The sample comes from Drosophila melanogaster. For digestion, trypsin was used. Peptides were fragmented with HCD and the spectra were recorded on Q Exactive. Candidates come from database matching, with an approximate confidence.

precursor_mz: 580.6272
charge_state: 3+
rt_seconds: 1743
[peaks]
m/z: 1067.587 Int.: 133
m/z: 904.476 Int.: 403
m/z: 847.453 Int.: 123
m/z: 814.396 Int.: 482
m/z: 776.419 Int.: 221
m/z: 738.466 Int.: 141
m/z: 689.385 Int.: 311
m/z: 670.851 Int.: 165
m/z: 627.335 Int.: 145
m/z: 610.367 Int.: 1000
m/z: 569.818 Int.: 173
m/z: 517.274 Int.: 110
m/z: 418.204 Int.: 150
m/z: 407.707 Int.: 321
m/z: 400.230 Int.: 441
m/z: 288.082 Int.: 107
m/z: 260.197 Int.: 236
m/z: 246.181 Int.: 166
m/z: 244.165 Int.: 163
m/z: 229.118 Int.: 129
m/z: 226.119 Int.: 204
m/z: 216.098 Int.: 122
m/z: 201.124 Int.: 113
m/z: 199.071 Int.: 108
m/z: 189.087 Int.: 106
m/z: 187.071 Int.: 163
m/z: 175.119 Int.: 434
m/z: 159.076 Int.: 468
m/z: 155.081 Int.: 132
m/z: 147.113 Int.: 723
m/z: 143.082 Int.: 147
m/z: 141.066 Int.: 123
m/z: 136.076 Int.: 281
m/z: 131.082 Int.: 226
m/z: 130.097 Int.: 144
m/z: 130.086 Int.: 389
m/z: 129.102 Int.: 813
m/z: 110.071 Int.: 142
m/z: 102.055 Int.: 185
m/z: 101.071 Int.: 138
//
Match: LNGDSN[+0.9840]ANTNKPLPQR
Estimated probability: 0.55
Competing matches: LN[+0.9840]GDSNANTNKPLPQR - 0.40
The site of the modification is ambiguous.
From protein: Ataxin-2 homolog (Atx2, Q8SWR8); Location: 483-498; Observed mass: 1738.860 Da
What each peak is (top candidate):
m/z 101.071: immonium Q
m/z 175.119: y_1
m/z 400.230: y_3
m/z 569.818: y_10(2+)
m/z 610.367: y_5
m/z 627.335: y_11(2+)
m/z 670.851: y_12(2+)
m/z 738.466: y_6
m/z 1067.587: y_9